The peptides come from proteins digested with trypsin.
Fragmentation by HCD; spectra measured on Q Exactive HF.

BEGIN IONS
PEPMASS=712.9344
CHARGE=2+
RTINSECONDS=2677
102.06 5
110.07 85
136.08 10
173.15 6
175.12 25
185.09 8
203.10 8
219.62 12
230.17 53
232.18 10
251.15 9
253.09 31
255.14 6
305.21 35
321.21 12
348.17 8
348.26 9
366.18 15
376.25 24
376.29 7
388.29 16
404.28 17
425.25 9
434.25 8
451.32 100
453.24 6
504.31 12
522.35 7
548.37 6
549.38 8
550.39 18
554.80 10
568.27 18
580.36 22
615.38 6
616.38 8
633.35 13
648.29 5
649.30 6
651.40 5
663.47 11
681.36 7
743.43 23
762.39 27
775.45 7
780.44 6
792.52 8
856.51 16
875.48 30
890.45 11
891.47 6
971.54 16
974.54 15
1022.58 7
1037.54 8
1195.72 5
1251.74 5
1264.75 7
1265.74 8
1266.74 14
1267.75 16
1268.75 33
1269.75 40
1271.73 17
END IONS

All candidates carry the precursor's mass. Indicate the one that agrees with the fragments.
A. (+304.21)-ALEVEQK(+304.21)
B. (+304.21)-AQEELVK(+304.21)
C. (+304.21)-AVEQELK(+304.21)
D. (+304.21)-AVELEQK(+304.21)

Final answer: B, (+304.21)-AQEELVK(+304.21). Tally of matched b and y ions: 3 for A, 10 for B, 3 for C and 3 for D.

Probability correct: 99%
Marked peaks: 451.32 = y1, 305.21 = intact tag, 875.48 = b5, 762.39 = b4, 376.25 = b1, 550.39 = y2, 974.54 = b6, 633.35 = b3, 504.31 = b2, 663.47 = y3, 348.26 = a1, 792.52 = y4, 102.06 = Imm-E